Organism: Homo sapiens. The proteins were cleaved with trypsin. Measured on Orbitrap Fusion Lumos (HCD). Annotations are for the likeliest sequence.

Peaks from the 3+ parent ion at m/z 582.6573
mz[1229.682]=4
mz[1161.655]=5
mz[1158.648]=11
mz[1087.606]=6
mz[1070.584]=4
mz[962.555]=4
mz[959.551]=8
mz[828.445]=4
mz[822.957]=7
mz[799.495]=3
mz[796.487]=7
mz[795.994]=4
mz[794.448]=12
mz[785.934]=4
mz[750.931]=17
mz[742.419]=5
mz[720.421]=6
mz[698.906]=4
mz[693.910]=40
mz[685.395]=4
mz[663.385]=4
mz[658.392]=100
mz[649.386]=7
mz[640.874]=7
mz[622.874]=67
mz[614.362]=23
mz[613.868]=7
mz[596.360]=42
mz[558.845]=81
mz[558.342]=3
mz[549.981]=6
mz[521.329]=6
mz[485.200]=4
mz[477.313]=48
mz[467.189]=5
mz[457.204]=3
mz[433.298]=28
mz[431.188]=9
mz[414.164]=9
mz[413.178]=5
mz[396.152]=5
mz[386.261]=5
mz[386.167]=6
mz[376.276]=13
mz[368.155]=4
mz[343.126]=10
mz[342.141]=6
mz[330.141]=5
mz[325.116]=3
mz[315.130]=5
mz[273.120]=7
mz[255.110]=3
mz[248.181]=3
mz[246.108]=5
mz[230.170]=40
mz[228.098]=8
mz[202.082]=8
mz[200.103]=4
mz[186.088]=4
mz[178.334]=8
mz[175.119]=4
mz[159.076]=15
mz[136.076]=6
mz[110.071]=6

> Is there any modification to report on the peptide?
Yes, it has a TMT 6/10/11-plex tag on K9 and a TMT 6/10/11-plex tag on K12.

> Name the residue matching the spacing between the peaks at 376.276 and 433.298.
Difference 57.022, in line with glycine (G) (residue mass 57.021).

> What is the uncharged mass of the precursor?
Subtract 1.00728 from the m/z and multiply the result by 3: 1744.950 Da.

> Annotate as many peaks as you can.
376.276 -> y1 +K[TMT6plex]; 433.298 -> y2 +G; 596.360 -> y3 +Y; 477.313 -> y4^2 +K[TMT6plex]; 558.845 -> y5^2 +Y; 622.874 -> y6^2 +Q; 658.392 -> y7^2 +A; 693.910 -> y8^2 +A; 750.931 -> y9^2 +N; 794.448 -> y10^2 +S; 822.957 -> y11^2 +G; 159.076 -> b2 +TG; 246.108 -> b3 +S; 431.188 -> b5 +NA; 614.362 -> y6-17^2; 685.395 -> y8-17^2; 742.419 -> y9-17^2; 785.934 -> y10-17^2; 228.098 -> b3-18; 342.141 -> b4-18; 343.126 -> b4-17; 413.178 -> b5-18; 414.164 -> b5-17; 485.200 -> b6-17; 186.088 -> NA internal; 200.103 -> AQ internal; 202.082 -> SN internal; 255.110 -> SNA-18 internal; 273.120 -> SNA internal; 330.141 -> GSNA internal; 521.329 -> YK[TMT6plex] internal; 649.386 -> QYK[TMT6plex] internal; 720.421 -> AQYK[TMT6plex] internal; 136.076 -> immonium Y; 230.170 -> cleaved tag

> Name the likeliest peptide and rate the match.
TGSNAAQYK[TMT6plex]YGK[TMT6plex]
Estimated probability: 0.99
Other possibilities: none in contention

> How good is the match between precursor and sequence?
From the calculated m/z, 582.6577, an error of -0.7 ppm follows.

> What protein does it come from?
Actin filament-associated protein 1 (AFAP1, Q8N556), residues 546 to 557.

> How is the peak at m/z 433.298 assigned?
Ion: y2. m/z: 433.298. Corresponds to the last 2 residues (GK), charge 1+.